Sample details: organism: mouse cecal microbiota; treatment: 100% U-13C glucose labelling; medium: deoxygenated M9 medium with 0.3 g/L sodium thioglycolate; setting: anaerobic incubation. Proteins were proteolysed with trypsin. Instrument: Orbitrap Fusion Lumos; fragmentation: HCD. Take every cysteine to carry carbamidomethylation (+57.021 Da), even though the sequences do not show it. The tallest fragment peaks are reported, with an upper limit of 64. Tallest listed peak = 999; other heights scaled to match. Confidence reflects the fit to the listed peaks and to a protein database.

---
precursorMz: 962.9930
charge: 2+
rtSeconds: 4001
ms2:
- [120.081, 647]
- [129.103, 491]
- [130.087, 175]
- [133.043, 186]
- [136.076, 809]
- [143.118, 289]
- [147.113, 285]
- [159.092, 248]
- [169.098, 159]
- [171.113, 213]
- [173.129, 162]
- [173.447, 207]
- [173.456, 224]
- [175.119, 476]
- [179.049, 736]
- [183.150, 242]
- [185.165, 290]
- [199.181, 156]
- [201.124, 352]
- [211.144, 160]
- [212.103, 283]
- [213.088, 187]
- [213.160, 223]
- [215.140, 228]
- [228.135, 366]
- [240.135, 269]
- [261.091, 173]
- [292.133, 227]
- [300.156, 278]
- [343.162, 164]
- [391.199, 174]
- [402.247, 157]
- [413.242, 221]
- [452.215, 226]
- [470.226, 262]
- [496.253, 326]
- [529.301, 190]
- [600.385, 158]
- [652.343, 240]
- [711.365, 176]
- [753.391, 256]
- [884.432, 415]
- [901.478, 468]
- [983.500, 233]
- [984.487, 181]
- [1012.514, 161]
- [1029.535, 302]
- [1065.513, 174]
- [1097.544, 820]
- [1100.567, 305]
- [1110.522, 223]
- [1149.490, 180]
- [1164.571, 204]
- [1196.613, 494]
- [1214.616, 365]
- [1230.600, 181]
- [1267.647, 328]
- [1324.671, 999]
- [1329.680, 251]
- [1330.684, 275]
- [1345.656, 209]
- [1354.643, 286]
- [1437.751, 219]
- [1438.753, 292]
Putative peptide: GTVTELGAVNVMTGVYTGR, 99%
Modifications: none
Formula: C82H137N23O28S
Monoisotopic mass: 1923.9724 Da
Matched intensity: 38%
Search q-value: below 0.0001
Neutral mass: 1923.971 Da
Residues whose order the peaks leave open: G1-E5, G14-V15, Y16-G18
Matched peaks: y13 1324.671, y10 1097.544, imm(Y) 136.076, y11 1196.613, y1 175.119, y8 884.432, internal GAV 228.135, y12 1267.647, y4 496.253, y14 isotope 1438.753, internal ELG 300.156, b3-18 240.135, b5-18 470.226, y7 753.391, y6 652.343, y9 983.500, y14 1437.751, b8-18 711.365